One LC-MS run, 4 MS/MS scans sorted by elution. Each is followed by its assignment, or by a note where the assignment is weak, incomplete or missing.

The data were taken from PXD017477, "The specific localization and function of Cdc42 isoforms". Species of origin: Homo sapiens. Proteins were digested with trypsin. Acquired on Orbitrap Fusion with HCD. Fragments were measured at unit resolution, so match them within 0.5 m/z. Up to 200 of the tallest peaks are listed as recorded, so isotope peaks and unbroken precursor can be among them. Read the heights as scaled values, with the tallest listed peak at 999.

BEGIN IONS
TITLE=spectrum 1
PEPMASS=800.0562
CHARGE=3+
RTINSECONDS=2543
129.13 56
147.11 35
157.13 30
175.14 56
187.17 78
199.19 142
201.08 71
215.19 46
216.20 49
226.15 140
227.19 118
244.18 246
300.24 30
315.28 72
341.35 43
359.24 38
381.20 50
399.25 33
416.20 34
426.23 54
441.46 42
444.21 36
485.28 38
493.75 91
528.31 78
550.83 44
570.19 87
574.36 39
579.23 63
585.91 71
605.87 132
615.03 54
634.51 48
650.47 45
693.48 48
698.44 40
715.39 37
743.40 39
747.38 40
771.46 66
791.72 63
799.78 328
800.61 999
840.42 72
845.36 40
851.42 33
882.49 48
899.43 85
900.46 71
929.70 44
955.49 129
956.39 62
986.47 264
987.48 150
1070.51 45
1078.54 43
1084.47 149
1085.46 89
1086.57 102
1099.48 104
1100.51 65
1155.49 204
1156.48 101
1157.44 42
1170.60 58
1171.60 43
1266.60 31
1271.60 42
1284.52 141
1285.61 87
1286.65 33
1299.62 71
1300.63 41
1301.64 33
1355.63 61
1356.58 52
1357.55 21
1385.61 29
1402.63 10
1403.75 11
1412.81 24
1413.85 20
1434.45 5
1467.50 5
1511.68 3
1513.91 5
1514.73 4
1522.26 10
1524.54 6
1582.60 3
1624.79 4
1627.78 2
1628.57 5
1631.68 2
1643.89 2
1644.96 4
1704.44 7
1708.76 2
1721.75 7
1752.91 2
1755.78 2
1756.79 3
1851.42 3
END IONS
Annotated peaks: 147.11: y1, 244.18: y2, 381.20: y3, 528.31: y4, 771.46: y6, 899.43: y7, 986.47: y8, 493.75: y8^2, 1099.48: y9, 1170.60: y10, 585.91: y10^2, 1385.61: y13, 693.48: y13^2, 574.36: y16^3, 929.70: y17^2, 1086.57: y20^2, 845.36: b7, 1070.51: b10, 579.23: b11^2, 615.03: b12^2, 1299.62: b13, 650.47: b13^2, 1412.81: b14, 1627.78: b16, 1755.78: b17, 129.13: y1-18, 226.15: y2-18, 882.49: y7-17, 747.38: b7-98, 570.19: b11-18^2, 605.87: b12-18^2, 199.19: a2, 987.48: y8 13C, 1100.51: y9 13C, 1171.60: y10 13C, 1300.63: b13 13C, 1413.85: b14 13C, 1756.79: b17 13C
Leading candidate: IILNSHS(+79.97)PAGSAAISQQDFHPK
Confidence: 65%
Alternatives: IILNS(+79.97)HSPAGSAAISQQDFHPK (prob. 25%)
Localization is not certain.

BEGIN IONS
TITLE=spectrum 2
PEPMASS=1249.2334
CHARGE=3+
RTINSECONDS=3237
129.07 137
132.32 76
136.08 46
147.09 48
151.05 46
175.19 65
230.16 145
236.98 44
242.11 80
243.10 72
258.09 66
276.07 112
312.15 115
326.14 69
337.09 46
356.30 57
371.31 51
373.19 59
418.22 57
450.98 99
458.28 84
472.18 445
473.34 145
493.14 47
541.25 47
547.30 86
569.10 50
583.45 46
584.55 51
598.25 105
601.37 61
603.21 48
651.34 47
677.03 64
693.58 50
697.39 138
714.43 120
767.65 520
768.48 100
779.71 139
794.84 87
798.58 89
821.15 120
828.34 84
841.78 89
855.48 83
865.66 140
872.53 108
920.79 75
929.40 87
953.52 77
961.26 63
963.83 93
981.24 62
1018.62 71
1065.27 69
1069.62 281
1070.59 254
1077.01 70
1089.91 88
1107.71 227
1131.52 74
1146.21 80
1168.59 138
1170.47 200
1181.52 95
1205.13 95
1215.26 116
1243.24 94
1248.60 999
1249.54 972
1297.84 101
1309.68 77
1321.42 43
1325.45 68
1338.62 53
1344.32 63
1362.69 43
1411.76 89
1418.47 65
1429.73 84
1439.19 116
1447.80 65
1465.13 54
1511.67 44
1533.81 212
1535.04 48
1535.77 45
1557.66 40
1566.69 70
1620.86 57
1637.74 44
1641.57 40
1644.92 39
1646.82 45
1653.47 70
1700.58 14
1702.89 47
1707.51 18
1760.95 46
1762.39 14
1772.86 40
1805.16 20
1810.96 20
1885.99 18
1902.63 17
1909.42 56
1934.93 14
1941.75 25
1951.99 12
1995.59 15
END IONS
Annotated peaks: 147.09: y1, 276.07: y2, 472.18: y4, 601.37: y5, 714.43: y6, 1069.62: y9, 1170.47: y10, 1902.63: y17, 458.28: b4, 1511.67: b15, 1107.71: b22^2, 1338.62: b26^2, 129.07: y1-18, 697.39: y6-17, 1641.57: y14-18, 312.15: b3-18, 1243.24: prec-18^3, 473.34: y4 13C
Leading candidate: EVTKGPAESPDEGITTTEGEGECEQTPEELEPVEK as its M+1 isotope
Confidence: 90%
Alternatives: n/a

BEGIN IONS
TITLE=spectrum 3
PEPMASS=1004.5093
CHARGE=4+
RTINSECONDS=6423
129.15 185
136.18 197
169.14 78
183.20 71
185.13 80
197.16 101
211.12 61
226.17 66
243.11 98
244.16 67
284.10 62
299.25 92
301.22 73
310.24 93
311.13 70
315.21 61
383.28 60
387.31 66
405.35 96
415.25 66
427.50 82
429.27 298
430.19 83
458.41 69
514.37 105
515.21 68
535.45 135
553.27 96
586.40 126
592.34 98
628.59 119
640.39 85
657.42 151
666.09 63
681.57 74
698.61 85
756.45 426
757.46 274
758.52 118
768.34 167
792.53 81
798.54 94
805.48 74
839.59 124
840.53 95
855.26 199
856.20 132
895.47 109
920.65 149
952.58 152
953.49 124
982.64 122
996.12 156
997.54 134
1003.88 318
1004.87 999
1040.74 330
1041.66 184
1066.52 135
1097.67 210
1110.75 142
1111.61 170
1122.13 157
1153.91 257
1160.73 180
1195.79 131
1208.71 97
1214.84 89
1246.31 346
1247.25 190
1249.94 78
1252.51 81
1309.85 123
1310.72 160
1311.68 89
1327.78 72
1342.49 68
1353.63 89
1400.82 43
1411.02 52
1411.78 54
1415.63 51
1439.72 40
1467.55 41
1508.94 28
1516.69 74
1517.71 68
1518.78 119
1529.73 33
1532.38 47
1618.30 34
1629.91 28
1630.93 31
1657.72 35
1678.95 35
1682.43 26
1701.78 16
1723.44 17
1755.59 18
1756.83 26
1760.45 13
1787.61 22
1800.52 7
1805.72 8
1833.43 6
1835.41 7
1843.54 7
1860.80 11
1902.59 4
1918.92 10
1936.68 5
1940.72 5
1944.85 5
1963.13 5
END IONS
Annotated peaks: 429.27: y4, 592.34: y5, 792.53: y7, 1415.63: y12, 1516.69: y13, 1629.91: y14, 1040.74: y18^2, 1153.91: y20^2, 1246.31: y22^2, 1353.63: y24^2, 1411.02: y25^2, 1532.38: y27^2, 243.11: b2, 657.42: b6, 756.45: b7, 427.50: b8^2, 952.58: b9, 1309.85: b12, 855.26: b16^2, 129.15: y1-18, 315.21: y3-17, 1208.71: y21-18^2, 226.17: b2-17, 640.39: b6-17, 1918.92: b18-17, 136.18: imm(Y), 430.19: y4 13C, 1517.71: y13 13C
Leading candidate: KNPFGLVPVLEN[+0.9840]SQGQLIYESAITCEYLDEAYPGKK
Confidence: 40%
Alternatives: KNPFGLVPVLENSQGQLIYESAITCEYLDEAYPGKK as its M+1 isotope (prob. 10%); KNPFGLVPVLENSQ[+0.9840]GQLIYESAITCEYLDEAYPGKK (prob. 5%)

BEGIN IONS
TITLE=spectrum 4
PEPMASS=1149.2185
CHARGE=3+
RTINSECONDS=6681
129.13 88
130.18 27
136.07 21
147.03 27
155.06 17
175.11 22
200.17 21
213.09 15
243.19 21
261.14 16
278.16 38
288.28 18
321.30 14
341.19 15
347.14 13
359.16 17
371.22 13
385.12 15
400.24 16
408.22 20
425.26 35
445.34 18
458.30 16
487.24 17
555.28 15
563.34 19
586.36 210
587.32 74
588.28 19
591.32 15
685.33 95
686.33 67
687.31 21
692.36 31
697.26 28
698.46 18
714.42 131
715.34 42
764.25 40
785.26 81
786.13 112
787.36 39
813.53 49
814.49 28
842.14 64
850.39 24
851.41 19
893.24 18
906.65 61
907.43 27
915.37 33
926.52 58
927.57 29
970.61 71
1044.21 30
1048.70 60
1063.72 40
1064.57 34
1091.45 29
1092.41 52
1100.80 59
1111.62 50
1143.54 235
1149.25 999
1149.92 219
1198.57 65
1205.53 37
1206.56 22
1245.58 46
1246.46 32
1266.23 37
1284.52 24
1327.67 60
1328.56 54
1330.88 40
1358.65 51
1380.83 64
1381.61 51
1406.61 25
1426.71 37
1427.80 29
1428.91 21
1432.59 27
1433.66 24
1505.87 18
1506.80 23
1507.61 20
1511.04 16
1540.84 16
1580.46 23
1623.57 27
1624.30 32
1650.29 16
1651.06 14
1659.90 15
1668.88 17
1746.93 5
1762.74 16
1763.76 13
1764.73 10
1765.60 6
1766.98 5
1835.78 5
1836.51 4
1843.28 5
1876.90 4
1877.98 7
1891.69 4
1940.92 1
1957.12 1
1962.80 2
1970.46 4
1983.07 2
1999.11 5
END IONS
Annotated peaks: 147.03: y1, 278.16: y2, 425.26: y3, 213.09: y3^2, 685.33: y5, 915.37: y7, 458.30: y7^2, 1245.58: y10, 1358.65: y11, 1762.74: y14, 1623.57: y27^2, 200.17: b2, 563.34: b5, 692.36: b6, 850.39: b8, 1092.41: b10, 1205.53: b11, 1432.59: b13, 842.14: b15^2, 906.65: b16^2, 970.61: b17^2, 1044.21: b18^2, 1100.80: b19^2, 1380.83: b24^2, 1511.04: b26^2, 129.13: y1-18, 261.14: y2-17, 408.22: y3-17, 1111.62: y18-18^2, 1091.45: b19-18^2, 785.26: b14^2 or y19^3, 136.07: imm(Y), 1206.56: b11 13C, 1246.46: y10 13C, 1433.66: b13 13C, 1763.76: y14 13C
Leading candidate: KASFEEASNQLINHIEQFLDTNETPYFMK as its M+1 isotope
Confidence: 60%
Alternatives: KASFEEASNQLINHIEQ(+0.98)FLDTNETPYFMK (prob. 15%); KASFEEASNQLINHIEQFLDTN(+0.98)ETPYFMK (prob. 5%)